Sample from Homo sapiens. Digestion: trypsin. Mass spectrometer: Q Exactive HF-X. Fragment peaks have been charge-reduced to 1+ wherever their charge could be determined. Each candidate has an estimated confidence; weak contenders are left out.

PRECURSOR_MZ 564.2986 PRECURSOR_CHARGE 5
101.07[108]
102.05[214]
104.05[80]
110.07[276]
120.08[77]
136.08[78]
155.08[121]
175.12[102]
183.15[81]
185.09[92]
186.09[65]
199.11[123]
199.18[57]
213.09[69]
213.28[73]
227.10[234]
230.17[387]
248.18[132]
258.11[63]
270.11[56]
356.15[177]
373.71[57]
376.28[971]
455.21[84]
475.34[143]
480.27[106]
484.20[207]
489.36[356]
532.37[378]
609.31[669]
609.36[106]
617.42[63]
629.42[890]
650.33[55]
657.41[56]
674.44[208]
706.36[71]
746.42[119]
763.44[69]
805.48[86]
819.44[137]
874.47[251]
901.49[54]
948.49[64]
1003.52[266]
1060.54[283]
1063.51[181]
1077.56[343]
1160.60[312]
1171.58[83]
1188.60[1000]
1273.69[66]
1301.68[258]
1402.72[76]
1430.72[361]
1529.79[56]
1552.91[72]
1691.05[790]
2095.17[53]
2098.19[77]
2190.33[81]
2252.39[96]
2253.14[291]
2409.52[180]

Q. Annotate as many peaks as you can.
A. 101.07: Imm-Q; 102.05: Imm-E; 104.05: Imm-M; 110.07: Imm-H; 230.17: cleaved tag; 356.15: int(PEE); 373.71: b4++; 376.28: y1; 455.21: int(EVPE); 484.20: int(PEEQ); 489.36: y2; 609.36: b3; 617.42: y3; 657.41: y4-NH3; 674.44: y4; 746.42: b4; 805.48: y5; 874.47: b5; 1003.52: b6; 1060.54: b7; 1063.51: b16-H2O++; 1160.60: a8; 1171.58: b8-NH3; 1188.60: b8; 1273.69: a9; 1301.68: b9; 1402.72: a10; 1430.72: b10; 1529.79: b11

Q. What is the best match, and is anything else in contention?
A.
* [TMT6plex]-HLEHQEGQLEVPEEQMGQLK[TMT6plex] | very strong

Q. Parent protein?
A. Involucrin (IVL, P07476), residues 265 to 284.

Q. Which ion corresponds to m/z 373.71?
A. m/z 373.71 represents b4++, namely the first 4 residues (HLEH), charge 2+.